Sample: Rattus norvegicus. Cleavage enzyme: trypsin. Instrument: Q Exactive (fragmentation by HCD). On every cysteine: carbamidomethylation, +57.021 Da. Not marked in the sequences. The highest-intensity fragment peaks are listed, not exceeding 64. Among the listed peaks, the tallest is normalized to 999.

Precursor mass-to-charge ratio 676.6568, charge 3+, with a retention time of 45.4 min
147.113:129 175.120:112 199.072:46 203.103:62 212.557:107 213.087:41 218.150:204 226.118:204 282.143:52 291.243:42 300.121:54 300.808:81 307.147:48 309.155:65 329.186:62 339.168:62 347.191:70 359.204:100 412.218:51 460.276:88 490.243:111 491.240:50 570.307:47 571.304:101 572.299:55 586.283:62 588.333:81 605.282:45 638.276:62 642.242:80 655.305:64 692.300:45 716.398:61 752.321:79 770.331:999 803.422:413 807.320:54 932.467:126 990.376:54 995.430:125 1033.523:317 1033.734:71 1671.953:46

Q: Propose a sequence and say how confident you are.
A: KGPENEDPQTESQQLEAK (near certain, 99%)

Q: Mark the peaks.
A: y1 147.113; int. DP 213.087; y2 218.150; int. PQ 226.118; y3 347.191; b4 412.218; y4 460.276; y5-NH3 571.304; y5 588.333; b6-NH3 638.276; b6 655.305; y6 716.398; b7-H2O 752.321; b7 770.331; y7 803.422; y8 932.467; y9 1033.523

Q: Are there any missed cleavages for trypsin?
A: 1, located after K1.